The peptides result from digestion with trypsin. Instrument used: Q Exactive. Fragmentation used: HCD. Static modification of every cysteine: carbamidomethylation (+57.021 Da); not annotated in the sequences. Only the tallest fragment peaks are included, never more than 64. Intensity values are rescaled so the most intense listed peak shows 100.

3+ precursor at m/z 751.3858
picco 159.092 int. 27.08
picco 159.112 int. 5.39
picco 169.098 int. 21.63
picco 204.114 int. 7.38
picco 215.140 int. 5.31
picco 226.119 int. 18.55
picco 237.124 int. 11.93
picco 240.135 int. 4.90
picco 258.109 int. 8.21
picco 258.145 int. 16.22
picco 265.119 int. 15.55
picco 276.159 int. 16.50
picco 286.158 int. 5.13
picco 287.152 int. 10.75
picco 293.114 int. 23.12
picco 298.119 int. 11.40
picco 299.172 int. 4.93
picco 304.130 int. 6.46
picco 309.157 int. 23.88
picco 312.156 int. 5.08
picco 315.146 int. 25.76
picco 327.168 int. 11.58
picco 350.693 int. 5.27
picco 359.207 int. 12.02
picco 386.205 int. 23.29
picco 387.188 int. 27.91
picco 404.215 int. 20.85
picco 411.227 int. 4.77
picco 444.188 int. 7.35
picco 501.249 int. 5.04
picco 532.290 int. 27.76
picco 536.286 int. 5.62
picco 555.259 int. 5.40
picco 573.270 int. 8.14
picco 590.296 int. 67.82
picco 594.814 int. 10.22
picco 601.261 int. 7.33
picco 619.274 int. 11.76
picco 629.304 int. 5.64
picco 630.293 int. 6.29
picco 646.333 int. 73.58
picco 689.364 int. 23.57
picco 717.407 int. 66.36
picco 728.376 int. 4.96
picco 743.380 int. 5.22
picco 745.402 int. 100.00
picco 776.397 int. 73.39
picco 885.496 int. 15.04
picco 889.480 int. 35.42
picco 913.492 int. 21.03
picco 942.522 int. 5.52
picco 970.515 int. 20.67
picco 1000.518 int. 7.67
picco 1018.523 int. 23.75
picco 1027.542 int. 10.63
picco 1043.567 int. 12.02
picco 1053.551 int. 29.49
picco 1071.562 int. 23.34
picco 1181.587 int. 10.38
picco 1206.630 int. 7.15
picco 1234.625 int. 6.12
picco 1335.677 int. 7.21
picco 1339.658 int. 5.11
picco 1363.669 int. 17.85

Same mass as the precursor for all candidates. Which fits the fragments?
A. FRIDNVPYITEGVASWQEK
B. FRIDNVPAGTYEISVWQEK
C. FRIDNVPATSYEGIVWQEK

FRIDNVPAGTYEISVWQEK, option B. In terms of matched b and y ions, the counts are 6 for A, 18 for B and 9 for C.

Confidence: confident, 99%
Peak assignments: 159.092 immonium W; 169.098 internal PA; 226.119 internal PAG; 237.124 internal TY-CO; 258.109 internal QE; 258.145 y(2)-H2O; 265.119 internal TY; 276.159 y(2); 286.158 internal VW; 287.152 b(2)-NH3; 293.114 internal YE; 315.146 internal WQ; 327.168 internal PAGT; 386.205 y(3)-H2O; 387.188 y(3)-NH3; 404.215 y(3); 444.188 internal WQE; 501.249 y(8)-NH3(2+); 532.290 b(4); 536.286 b(10)(2+); 573.270 y(4)-NH3; 590.296 y(4); 619.274 internal PAGTYE; 629.304 b(5)-NH3; 646.333 b(5); 689.364 y(5); 717.407 a(6); 728.376 b(6)-NH3; 745.402 b(6); 776.397 y(6); 885.496 a(8); 889.480 y(7); 913.492 b(8); 942.522 a(9); 970.515 b(9); 1000.518 y(8)-H2O; 1018.523 y(8); 1043.567 a(10); 1053.551 b(10)-H2O; 1071.562 b(10); 1181.587 y(9); 1206.630 a(11); 1234.625 b(11); 1335.677 a(12); 1339.658 y(11); 1363.669 b(12)